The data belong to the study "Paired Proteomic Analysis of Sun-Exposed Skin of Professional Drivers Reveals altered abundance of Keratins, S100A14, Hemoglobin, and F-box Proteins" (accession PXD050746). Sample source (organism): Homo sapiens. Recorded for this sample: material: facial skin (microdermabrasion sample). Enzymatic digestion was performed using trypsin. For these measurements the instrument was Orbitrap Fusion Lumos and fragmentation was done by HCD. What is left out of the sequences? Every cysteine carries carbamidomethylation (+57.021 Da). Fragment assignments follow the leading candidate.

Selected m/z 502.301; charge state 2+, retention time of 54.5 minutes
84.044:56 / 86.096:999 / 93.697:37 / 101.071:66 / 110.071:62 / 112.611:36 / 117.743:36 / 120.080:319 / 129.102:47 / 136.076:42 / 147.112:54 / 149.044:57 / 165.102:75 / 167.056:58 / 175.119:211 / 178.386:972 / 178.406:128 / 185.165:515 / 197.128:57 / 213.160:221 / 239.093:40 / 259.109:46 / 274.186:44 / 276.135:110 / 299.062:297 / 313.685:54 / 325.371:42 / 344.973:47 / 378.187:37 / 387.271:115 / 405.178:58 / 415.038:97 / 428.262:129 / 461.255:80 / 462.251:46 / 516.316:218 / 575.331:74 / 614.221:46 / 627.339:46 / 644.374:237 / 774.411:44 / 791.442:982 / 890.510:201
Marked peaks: 175.119: y1 +R | 274.186: y2 +V | 387.271: y3 +I | 516.316: y4 +E | 644.374: y5 +Q | 791.442: y6 +F | 890.510: y7 +V | 213.160: b2 +IV | 313.685: y5-H2O++ | 774.411: y6-NH3 | 185.165: a2 | 276.135: internal FQ | 405.178: internal FQE | 84.044: E-H2O immonium | 86.096: L/I immonium | 101.071: Q immonium | 120.080: F immonium
Peptide: IVFQEIVR
Match confidence: secure
Molecular formula: C47H78N12O12
Source protein: Glucosylceramide transporter ABCA12 (ABCA12, Q86UK0)
Protein positions: 241-248
Precursor neutral mass: 1002.587 Da
Order taken from the database: none